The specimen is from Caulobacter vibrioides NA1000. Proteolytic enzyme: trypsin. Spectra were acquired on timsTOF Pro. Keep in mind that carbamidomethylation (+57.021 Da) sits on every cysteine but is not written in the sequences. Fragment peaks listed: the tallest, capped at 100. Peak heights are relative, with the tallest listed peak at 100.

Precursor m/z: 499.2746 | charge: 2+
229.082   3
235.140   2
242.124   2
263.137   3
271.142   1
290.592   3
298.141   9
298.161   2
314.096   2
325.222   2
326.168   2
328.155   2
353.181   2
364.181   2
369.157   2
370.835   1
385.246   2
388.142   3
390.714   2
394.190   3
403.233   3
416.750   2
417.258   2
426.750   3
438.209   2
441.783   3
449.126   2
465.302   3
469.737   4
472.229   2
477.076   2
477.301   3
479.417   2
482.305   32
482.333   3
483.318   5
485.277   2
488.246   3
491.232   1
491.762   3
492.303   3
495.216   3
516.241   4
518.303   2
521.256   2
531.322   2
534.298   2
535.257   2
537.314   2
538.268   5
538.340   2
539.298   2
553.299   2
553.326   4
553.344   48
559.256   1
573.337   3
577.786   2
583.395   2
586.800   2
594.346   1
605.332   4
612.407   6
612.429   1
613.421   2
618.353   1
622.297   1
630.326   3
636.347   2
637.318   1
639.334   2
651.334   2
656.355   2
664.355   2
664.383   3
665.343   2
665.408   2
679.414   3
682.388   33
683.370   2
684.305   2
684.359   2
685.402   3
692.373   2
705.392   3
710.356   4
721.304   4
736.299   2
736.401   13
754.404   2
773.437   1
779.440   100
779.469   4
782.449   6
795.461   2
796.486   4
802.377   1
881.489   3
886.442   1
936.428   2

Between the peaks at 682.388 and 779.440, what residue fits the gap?
The residue mass of proline (P) is 97.053, which matches the gap of 97.052.

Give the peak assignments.
m/z 482.305: y4+
m/z 553.344: y5+ +A
m/z 682.388: y6+ +E
m/z 779.440: y7+ +P
m/z 516.241: b5+
m/z 710.356: b7+ +PP
m/z 664.383: y6-H2O+
m/z 298.161: b3-H2O+
m/z 488.246: a5+
m/z 298.141: internal PEA
m/z 605.332: internal PEAPPL

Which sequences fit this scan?
- AFPEAPPLR [very high]

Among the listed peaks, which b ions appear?
b5 and b7.

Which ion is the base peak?
For m/z 779.440, the assignment is y7+: the last 7 residues (PEAPPLR), charge 1+.

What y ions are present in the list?
y4, y5, y6 and y7.

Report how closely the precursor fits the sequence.
We calculate m/z 499.2769, so the error is -4.6 ppm.